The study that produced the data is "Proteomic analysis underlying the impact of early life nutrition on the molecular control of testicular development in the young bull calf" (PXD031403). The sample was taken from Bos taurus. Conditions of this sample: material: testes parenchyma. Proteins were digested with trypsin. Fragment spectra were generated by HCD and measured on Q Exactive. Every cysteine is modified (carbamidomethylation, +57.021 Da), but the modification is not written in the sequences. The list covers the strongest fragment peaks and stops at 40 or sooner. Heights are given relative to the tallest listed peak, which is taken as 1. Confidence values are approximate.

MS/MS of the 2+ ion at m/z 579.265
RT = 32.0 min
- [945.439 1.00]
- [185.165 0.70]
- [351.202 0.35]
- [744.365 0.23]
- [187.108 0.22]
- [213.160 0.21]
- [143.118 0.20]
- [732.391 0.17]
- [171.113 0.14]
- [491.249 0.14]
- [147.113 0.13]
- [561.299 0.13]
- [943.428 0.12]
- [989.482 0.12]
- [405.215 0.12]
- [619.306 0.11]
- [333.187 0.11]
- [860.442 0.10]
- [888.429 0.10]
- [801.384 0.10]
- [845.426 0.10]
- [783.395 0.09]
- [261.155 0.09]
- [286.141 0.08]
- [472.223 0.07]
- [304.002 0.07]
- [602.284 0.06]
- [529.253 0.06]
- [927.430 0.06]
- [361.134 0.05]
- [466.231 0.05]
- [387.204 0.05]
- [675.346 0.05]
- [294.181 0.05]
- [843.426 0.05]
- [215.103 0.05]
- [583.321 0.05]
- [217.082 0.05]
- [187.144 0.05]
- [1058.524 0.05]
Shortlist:
- DVCAELDAHK (confidence 0.90)
Modifications: only the fixed ones; Elemental formula: C47H76N14O18S; Calculated mass: 1156.5183 Da; Matched intensity: 13%; Observed mass: 1156.515 Da
Peak assignments: y1 (147.113), a2 (187.108), b2 (215.103), y8^2 (472.223), y5 (583.321), y7 (783.395), y8 (943.428)